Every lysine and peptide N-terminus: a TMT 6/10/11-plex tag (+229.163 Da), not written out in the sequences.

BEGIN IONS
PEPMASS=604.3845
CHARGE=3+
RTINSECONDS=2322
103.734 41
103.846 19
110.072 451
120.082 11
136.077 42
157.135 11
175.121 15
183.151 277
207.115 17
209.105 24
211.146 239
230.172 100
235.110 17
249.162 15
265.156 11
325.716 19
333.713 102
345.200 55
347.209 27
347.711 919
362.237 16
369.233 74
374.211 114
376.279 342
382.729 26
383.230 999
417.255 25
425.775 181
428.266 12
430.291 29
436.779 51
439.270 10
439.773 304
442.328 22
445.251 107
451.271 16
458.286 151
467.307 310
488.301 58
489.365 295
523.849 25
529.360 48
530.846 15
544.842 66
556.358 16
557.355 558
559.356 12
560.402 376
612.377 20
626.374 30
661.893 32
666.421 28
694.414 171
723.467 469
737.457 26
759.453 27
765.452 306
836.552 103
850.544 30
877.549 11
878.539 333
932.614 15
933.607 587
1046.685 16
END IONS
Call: DLVHAIPLYAIK
ID confidence: 99%
Precursor mass error: +10.7 ppm; Bond coverage: 11 of 11; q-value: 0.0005
Peak annotations: y1 = 376.279, y2 = 489.365, y3 = 560.402, y4 = 723.467, y4²⁺ = 362.237, y5 = 836.552, y6 = 933.607, y6²⁺ = 467.307, y7 = 1046.685, y7²⁺ = 523.849, b1 = 345.200, b2 = 458.286, b3 = 557.355, b4 = 694.414, b4²⁺ = 347.711, b5 = 765.452, b5²⁺ = 383.230, b6 = 878.539, b6²⁺ = 439.773, b7²⁺ = 488.301, b8²⁺ = 544.842, b9²⁺ = 626.374, b10²⁺ = 661.893, a2 = 430.291, a3 = 529.360, a4 = 666.421, a5 = 737.457, a6 = 850.544, int(IP-CO) = 183.151, int(YA-CO) = 207.115, int(HA) = 209.105, int(IP) = 211.146, int(YA) = 235.110, int(PLY) = 374.211, int(PLYA) = 445.251, H immonium = 110.072, Y immonium = 136.077, intact tag = 230.172

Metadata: Digestion: trypsin. How were the ions fragmented? By HCD.